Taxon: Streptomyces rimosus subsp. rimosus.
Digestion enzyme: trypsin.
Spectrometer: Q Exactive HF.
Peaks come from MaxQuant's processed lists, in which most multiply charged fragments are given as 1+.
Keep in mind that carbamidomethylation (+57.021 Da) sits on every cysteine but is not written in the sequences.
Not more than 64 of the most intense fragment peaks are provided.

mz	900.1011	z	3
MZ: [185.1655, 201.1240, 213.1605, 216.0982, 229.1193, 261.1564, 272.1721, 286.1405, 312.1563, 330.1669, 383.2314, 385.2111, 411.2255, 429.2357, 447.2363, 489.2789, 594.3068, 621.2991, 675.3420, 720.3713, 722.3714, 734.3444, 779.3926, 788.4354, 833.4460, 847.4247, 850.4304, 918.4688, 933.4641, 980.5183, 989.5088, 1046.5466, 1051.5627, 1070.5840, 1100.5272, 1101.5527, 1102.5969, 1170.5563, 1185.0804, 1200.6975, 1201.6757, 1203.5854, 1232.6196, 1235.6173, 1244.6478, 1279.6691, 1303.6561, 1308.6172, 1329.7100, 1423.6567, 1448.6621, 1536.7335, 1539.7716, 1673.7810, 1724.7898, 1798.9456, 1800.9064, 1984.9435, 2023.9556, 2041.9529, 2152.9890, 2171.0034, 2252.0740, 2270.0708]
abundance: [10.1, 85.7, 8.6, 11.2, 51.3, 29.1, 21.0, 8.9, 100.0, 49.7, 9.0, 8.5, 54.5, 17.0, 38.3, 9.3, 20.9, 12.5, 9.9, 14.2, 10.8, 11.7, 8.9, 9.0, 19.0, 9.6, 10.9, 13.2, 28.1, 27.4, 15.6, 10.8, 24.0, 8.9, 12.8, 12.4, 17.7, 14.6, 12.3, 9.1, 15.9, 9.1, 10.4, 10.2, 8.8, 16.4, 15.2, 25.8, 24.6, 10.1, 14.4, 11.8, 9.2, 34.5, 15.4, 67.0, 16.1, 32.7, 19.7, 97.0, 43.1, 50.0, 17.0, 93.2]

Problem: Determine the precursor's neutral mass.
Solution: Computed: 2697.281 Da. Method: (m/z − 1.00728) × 3.

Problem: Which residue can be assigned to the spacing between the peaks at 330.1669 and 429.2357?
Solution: Measured gap 99.0688 versus residue mass 99.0684: a match to valine (V).

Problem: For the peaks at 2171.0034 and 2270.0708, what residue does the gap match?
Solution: The gap comes to 99.0674. The residue that fits is valine (V), residue mass 99.0684.

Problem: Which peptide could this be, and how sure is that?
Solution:
1) DLTVVEGPVDHLDHASYQQFWGGK - 99%

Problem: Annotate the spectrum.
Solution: 261.1564 = y3 +GGK; 447.2363 = y4 +W; 594.3068 = y5 +F; 722.3714 = y6 +Q; 850.4304 = y7 +Q; 1100.5272 = y9 +SY; 1308.6172 = y11 +HA; 1423.6567 = y12 +D; 1536.7335 = y13 +L; 1673.7810 = y14 +H; 1984.9435 = y17 +PVD; 2041.9529 = y18 +G; 2171.0034 = y19 +E; 2270.0708 = y20 +V; 1185.0804 = y21++ +V; 229.1193 = b2 +DL; 330.1669 = b3 +T; 429.2357 = b4 +V; 2252.0740 = b20; 2023.9556 = y18-H2O; 2152.9890 = y19-H2O; 312.1563 = b3-H2O; 411.2255 = b4-H2O; 201.1240 = a2; 286.1405 = internal VEG; 385.2111 = internal VVEG

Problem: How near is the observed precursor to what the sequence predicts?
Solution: The theoretical value, m/z 900.1014, yields a relative error of -0.3 ppm.

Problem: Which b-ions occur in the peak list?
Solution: b2, b3, b4 and b20.